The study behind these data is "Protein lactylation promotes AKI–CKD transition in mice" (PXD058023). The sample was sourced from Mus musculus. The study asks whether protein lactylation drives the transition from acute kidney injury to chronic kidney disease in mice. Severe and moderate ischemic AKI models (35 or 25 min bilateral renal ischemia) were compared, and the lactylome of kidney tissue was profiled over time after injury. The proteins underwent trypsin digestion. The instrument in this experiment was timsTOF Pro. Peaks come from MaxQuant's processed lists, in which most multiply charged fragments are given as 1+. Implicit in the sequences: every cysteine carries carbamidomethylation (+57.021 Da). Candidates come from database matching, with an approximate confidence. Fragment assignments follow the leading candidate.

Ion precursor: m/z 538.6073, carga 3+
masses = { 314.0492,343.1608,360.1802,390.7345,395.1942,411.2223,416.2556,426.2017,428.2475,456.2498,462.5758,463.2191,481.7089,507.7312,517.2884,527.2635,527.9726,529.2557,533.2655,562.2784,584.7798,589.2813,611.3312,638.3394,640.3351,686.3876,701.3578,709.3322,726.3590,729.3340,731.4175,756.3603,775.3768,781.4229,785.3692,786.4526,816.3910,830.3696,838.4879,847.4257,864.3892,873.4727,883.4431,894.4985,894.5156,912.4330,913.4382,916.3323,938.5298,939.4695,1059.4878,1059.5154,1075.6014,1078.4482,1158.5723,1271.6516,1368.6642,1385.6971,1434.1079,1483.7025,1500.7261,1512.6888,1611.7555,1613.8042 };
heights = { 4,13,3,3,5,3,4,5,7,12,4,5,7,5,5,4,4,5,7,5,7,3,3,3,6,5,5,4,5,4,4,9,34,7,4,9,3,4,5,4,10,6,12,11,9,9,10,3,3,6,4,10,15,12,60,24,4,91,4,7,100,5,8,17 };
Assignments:
343.1608  b3
411.2223  b7-H2O++
428.2475  a4
456.2498  b4
640.3351  b10++
775.3768  y5
912.4330  y6
913.4382  y6 M+1
1158.5723  y8
1271.6516  y9
1368.6642  y10-NH3
1385.6971  y10
1483.7025  y11-NH3
1500.7261  y11
1613.8042  precursor
Shortlist:
#1 LDNIVFHPK[+86.0368]ECR (0.85)
Mods: hydroxyisobutyrylation on K9 | Backbone bonds with an ion: 7 of 11 | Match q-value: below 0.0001 | Organism: Mus musculus | Order not shown by the fragments: V5-F6, P8-E10, C11-R12